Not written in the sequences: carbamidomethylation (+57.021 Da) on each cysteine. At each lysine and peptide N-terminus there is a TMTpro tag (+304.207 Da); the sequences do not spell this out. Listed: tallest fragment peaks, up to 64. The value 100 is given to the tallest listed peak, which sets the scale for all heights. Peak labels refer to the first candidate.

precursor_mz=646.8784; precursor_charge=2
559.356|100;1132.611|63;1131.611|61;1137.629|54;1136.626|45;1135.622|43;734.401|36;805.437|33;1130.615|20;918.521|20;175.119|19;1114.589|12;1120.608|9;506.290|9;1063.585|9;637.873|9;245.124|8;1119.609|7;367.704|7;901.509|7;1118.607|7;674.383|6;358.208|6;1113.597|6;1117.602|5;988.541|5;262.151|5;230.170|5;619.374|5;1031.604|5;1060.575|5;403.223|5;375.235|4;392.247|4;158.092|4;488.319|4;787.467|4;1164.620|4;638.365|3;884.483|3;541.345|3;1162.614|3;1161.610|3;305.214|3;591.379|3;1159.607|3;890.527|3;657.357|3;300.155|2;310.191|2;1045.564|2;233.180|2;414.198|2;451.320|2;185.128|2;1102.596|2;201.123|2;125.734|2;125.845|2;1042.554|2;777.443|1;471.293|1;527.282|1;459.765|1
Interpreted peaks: {"158.09": "y1-NH3", "175.12": "y1", "185.13": "AL internal", "201.12": "LS internal", "245.12": "y2-NH3", "262.15": "y2", "300.16": "IDA internal", "305.21": "cleaved tag", "358.21": "y3-NH3", "375.24": "y3", "392.25": "b1", "414.20": "NIDA internal", "471.29": "y4-NH3", "488.32": "y4", "506.29": "b2", "541.35": "y5-H2O", "559.36": "y5", "591.38": "a3", "619.37": "b3", "637.87": "parent-H2O²⁺", "638.37": "parent-NH3²⁺", "657.36": "y6-NH3", "674.38": "y6", "734.40": "b4", "777.44": "a5", "787.47": "y7", "805.44": "b5", "884.48": "y8-NH3", "890.53": "a6", "901.51": "y8", "918.52": "b6", "1031.60": "b7"}
Assignment: SNIDALLSR (99%)
Formula: C49[13C]7H98N14[15N]2O18 | Monoisotopic mass: 1291.7421 Da | Error: +0.1 ppm | Backbone bonds with an ion: 8 of 8 | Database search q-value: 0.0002 | Protein: RNA-binding protein Raly (RALY, Q9UKM9) | Protein positions: 199-207 | Order not shown by the fragments: none

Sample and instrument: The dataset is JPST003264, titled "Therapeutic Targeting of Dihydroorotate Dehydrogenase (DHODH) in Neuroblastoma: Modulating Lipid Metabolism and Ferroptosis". Taxonomy: Homo sapiens. Experimental condition: strain: SK-N-BE(2)C; material: cells; medium: DMEM with 10% fetal bovine serum; mixed conditions: Regorafenib vs DMSO vehicle, DHODH shRNA knockdown vs LacZ control; fraction: fraction 7. The enzyme used for digestion was trypsin. Setup: Orbitrap Fusion Lumos, HCD.